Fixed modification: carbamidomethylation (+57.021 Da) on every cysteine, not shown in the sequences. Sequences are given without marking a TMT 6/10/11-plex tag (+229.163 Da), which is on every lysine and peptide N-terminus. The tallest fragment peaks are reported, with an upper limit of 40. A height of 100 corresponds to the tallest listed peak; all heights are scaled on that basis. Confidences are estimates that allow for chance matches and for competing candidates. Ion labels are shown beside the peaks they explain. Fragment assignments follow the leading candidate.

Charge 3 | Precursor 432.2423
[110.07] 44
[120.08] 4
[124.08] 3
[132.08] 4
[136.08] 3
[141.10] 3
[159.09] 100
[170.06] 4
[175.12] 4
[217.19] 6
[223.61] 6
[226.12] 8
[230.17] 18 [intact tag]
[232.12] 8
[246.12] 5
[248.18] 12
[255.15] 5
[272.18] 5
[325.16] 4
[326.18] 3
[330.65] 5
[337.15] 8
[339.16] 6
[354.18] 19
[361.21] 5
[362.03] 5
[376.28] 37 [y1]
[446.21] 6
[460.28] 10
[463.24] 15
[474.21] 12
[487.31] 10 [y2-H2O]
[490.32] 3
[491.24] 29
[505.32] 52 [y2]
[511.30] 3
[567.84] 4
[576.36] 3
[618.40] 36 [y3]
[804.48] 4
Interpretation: GNM(+15.99)ELEK
Probability: 80%
Lower-ranked matches: M(+15.99)EGNLEK (confidence 10%)
Another sequence also explains some of the peaks.
Observed mass: 1293.705 Da

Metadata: Species: Rattus norvegicus. The sample: material: adenohypophysis; multiplexed conditions: negative control and GnRH (gonadorelin) treated. Protease for the digest: trypsin. Measured on Q Exactive HF (HCD).